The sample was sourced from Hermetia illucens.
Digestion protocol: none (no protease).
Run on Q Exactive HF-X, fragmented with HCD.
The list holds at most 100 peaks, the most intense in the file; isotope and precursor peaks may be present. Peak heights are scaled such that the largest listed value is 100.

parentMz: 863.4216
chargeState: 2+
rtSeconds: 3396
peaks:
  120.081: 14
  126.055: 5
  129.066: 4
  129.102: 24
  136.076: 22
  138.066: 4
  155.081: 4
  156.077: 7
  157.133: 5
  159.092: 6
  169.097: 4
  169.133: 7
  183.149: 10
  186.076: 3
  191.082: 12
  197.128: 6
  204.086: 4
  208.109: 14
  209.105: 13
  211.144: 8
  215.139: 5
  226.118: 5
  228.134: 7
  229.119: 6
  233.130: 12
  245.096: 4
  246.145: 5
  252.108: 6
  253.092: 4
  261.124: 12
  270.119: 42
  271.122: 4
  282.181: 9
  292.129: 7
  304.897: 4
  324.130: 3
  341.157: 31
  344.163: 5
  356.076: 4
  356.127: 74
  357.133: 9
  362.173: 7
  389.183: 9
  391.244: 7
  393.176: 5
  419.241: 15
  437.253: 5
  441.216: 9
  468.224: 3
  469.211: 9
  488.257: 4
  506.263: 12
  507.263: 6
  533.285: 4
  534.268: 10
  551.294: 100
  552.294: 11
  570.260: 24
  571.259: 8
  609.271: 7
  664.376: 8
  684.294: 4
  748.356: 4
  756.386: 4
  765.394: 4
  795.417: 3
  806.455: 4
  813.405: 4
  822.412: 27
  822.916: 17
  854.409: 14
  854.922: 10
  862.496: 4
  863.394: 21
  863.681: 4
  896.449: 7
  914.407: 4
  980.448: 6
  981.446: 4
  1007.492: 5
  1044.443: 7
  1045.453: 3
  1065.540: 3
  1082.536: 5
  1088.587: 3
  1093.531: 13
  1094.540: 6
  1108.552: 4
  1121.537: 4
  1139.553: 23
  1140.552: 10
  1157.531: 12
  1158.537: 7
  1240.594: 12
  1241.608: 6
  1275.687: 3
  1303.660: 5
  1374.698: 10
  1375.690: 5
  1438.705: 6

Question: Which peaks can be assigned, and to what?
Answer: 270.119 is y2; 341.157 is y3; 551.294 is y5; 664.376 is y6; 795.417 is y7; 896.449 is y8; 1082.536 is y10; 1139.553 is y11; 1240.594 is y12; 226.118 is b2; 252.108 is y2-H2O; 253.092 is y2-NH3; 324.130 is y3-NH3; 534.268 is y5-NH3; 1007.492 is y9-H2O; 1121.537 is y11-H2O; 208.109 is b2-H2O; 356.127 is b3-NH3; 468.224 is b4-H2O; 469.211 is b4-NH3; 570.260 is b5-NH3; 684.294 is b7-NH3; 914.407 is b9-NH3; 1044.443 is b10-H2O; 1157.531 is b11-H2O; 1438.705 is b14-H2O; 854.409 is p-H2O^2+; 183.149 is internal IP-CO; 197.128 is internal LT-H2O; 211.144 is internal IP; 215.139 is internal LT; 233.130 is internal M[Oxidation]L-CO; 245.096 is internal PM[Oxidation]; 261.124 is internal M[Oxidation]L; 282.181 is internal PIA; 344.163 is internal M[Oxidation]LT-H2O; 362.173 is internal M[Oxidation]LT; 419.241 is internal PIAH; 271.122 is y2 13C; 357.133 is b3-NH3 13C; 552.294 is y5 13C; 571.259 is b5-NH3 13C; 1045.453 is b10-H2O 13C; 1140.552 is y11 13C; 1158.537 is b11-H2O 13C; 1241.608 is y12 13C

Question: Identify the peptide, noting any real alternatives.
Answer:
1. QPM[Oxidation]LTGGETMIPIAHN (confidence 99%)

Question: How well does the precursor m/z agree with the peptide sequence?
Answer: Calculated m/z 863.4186 implies an error of +3.5 ppm.

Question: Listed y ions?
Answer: y2, y3, y5, y6, y7, y8, y10, y11 and y12.

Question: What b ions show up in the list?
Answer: b2.

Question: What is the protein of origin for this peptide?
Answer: SHSP domain-containing protein (HERILL_LOCUS12321, A0A7R8UZ49), residues 174 to 189.